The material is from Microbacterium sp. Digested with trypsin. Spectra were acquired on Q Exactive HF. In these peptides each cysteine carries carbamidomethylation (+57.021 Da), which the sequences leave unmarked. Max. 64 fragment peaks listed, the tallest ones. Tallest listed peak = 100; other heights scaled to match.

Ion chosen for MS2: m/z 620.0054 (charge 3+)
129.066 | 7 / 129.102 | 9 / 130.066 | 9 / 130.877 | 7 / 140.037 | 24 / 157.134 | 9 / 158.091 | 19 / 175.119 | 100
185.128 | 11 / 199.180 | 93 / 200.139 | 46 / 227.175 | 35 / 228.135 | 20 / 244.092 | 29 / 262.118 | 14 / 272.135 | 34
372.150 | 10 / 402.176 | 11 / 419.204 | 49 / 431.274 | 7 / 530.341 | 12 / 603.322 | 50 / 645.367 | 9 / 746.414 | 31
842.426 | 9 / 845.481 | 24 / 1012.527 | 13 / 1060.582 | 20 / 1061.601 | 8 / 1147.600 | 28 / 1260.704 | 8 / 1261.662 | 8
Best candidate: LLDQQLSSQVTDVQKR (prob. 0.99)
Molecular formula: C78H136N24O28 | Calculated mass: 1856.9956 Da | Intensity explained: 63% | Backbone bonds with an ion: 9 of 15 | Neutral mass: 1856.994 Da | Order not fixed by the main ion series: D3-L6, S8-Q9, Q14-K15
Labelled peaks: 175.119 y1 | 199.180 a2 | 200.139 internal QV-28 | 227.175 b2 | 746.414 y6 | 244.092 internal DQ | 1147.600 y10 | 845.481 y7 | 228.135 internal QV | 1060.582 y9 | 158.091 y1-17 | 530.341 y4 | 372.150 internal DQQ | 645.367 y5 | 431.274 y3